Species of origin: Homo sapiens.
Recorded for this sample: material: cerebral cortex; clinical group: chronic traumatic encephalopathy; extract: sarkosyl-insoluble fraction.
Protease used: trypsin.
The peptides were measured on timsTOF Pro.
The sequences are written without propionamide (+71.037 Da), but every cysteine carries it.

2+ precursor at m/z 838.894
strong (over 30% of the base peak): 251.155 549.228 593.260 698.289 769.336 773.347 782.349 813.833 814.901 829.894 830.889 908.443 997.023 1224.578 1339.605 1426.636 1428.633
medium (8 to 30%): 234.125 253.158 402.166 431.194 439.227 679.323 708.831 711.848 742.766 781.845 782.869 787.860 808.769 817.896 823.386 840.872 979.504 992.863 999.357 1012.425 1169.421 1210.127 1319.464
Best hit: IHSDCAANQQVTYR - 99%
Modifications: only the fixed ones
Molecular formula: C69H109N23O24S
Calculated monoisotopic mass: 1675.7737 Da
Share of listed intensity explained: 43%
Bonds covered: 7 of 13
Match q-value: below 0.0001
Species: Homo sapiens
Observed mass: 1675.773 Da
Stretches of unproven order: S3-D4, C5-A6, N8-V11, Y13-R14
Explained peaks: b2 at 251.155, y3 at 439.227, b6 at 698.289, b7 at 769.336, y13-H2O^2 at 773.347, y13^2 at 782.349, precursor-H2O^2 at 829.894, y7 at 908.443, y8 at 979.504, y10 at 1224.578, b12 at 1339.605, y12 at 1426.636